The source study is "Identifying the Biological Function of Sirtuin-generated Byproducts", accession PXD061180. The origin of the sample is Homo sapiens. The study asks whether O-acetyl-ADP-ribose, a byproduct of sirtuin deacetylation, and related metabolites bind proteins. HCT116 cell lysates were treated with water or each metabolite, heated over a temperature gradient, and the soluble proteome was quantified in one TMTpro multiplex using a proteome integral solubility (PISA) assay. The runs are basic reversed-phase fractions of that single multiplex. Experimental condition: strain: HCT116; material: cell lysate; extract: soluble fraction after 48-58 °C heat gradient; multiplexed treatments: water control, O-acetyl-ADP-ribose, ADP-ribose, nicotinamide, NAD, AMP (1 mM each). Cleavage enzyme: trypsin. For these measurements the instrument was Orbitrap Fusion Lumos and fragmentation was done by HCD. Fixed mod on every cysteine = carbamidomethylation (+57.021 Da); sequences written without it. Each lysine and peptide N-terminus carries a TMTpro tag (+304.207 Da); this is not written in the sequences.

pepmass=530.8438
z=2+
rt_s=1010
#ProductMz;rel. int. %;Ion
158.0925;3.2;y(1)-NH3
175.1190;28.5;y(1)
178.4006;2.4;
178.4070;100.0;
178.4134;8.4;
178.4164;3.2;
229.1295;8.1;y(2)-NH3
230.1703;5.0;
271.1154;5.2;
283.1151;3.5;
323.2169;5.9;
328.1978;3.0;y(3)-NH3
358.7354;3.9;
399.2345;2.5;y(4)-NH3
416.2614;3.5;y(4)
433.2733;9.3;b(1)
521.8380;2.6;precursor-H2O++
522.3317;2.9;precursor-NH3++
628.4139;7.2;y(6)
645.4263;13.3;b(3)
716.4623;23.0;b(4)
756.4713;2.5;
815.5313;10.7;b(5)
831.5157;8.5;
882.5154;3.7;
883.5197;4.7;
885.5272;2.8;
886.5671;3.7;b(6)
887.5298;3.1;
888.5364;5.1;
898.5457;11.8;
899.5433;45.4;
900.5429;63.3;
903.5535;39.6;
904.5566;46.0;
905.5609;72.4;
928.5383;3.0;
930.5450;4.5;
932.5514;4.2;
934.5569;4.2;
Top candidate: QVIAVAR (secure, 98%)
Monoisotopic mass: 1059.6725 Da; Mass error: +0.5 ppm; Matched intensity: 21%